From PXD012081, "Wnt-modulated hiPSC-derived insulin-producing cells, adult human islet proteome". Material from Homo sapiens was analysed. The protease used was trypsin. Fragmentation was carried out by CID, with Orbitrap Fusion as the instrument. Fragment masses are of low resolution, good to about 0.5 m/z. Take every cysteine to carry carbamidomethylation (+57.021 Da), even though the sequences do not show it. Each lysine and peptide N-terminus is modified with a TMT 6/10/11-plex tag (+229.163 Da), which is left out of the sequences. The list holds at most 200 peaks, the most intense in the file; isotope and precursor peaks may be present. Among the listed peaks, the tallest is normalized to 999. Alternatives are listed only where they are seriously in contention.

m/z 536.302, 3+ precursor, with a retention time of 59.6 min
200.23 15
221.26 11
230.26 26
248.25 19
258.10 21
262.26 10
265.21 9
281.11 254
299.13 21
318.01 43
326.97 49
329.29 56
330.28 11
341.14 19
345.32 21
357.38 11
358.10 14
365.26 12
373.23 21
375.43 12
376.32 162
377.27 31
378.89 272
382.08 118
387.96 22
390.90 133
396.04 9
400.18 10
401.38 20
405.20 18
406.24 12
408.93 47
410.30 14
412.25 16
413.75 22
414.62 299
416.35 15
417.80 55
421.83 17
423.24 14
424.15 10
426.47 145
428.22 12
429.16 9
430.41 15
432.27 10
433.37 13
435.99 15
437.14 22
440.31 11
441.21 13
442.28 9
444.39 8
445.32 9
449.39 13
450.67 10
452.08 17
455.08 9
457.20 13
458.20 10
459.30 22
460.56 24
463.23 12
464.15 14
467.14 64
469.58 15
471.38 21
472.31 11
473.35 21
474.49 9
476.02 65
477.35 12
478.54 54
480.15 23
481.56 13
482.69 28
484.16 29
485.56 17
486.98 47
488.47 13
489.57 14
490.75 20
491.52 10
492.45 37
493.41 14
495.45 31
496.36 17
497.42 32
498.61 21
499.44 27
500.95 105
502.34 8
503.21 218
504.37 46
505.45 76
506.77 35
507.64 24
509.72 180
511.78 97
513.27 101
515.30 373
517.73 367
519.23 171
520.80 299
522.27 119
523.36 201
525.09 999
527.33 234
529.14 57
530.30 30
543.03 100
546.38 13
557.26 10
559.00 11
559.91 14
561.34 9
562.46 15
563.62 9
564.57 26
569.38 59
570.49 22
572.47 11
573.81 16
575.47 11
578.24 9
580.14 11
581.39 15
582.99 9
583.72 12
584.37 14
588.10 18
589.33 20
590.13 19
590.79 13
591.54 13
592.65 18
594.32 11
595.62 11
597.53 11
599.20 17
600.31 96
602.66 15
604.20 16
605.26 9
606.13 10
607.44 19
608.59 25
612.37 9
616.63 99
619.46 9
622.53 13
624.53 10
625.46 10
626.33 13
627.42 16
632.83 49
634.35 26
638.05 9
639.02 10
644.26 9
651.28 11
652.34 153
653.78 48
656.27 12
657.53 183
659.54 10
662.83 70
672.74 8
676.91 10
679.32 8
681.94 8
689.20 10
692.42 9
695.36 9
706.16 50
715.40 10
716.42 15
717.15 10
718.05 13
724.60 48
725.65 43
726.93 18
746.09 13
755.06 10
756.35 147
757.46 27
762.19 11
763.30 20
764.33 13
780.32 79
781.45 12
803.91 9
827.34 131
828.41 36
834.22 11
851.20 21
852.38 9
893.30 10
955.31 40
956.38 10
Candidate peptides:
1. DALQVAQEM(ox)K (99%)
Modified residues: oxidation on M9
Elemental formula: C63[13C]8H121N15[15N]2O22S
Calculated mass: 1605.8802 Da
Explained intensity: 24%
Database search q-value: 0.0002
Protein: Ras-related protein Rab-34 (RAB34, Q9BZG1)
Protein positions: 182-191
Protein's organism: Homo sapiens
Stretches of unproven order: A2-Q4
What each peak is: b(1) 345.32 | y(1) 376.32 | y(1) M+1 377.27 | b(5)^2 378.89 | y(4)^2 390.90 | b(6)^2 414.62 | y(5)^2 426.47 | y(2) 523.36 | b(8)^2 543.03 | b(9)^2 616.63 | y(3) 652.34 | b(4) 657.53 | b(5) 756.35 | b(5) M+1 757.46 | y(4) 780.32 | y(4) M+1 781.45 | b(6) 827.34 | b(6) M+1 828.41